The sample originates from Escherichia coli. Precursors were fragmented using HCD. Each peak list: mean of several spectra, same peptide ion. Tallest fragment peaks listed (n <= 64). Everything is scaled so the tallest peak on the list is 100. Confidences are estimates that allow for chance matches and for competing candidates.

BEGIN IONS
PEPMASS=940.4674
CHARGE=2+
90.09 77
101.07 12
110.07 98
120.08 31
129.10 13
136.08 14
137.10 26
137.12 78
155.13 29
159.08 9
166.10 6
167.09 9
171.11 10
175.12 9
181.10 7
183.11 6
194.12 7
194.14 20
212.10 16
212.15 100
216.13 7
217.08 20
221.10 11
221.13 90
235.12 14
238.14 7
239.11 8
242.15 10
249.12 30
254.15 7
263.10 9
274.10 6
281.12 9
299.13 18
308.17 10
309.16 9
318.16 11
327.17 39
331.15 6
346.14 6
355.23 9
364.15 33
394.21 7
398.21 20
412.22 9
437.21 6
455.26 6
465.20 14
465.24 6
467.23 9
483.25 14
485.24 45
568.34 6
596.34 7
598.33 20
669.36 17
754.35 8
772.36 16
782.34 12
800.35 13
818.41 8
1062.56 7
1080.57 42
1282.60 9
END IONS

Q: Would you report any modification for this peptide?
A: Yes. To be listed: a heavy SILAC label on K18.

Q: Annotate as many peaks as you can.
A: 155.13 (y1 +K(+8.01)); 212.15 (y2 +G); 327.17 (y3 +D); 398.21 (y4 +A); 485.24 (y5 +S); 598.33 (y6 +L); 669.36 (y7 +A); 1080.57 (y11); 249.12 (b2 +TF); 364.15 (b3 +D); 465.20 (b4 +T); 800.35 (b7 +PTH); 1282.60 (b12); 137.12 (y1-18); 194.14 (y2-18); 309.16 (y3-18); 467.23 (y5-18); 483.25 (y10-18^2); 1062.56 (y11-18); 346.14 (b3-18); 782.34 (b7-18); 221.13 (a2); 772.36 (a7); 159.08 (internal SA); 212.10 (internal PN); 217.08 (internal DT); 221.10 (internal TH-18); 235.12 (internal HP); 239.11 (internal TH); 263.10 (internal FD); 274.10 (internal SAD); 281.12 (internal PNS-18); 299.13 (internal PNS); 412.22 (internal PNSL); 437.21 (internal TPTH); 596.34 (internal PNSLAL); 110.07 (H immonium); 120.08 (F immonium)

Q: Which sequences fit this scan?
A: TFDTPTHPNSLALSADGK(+8.01) (99%)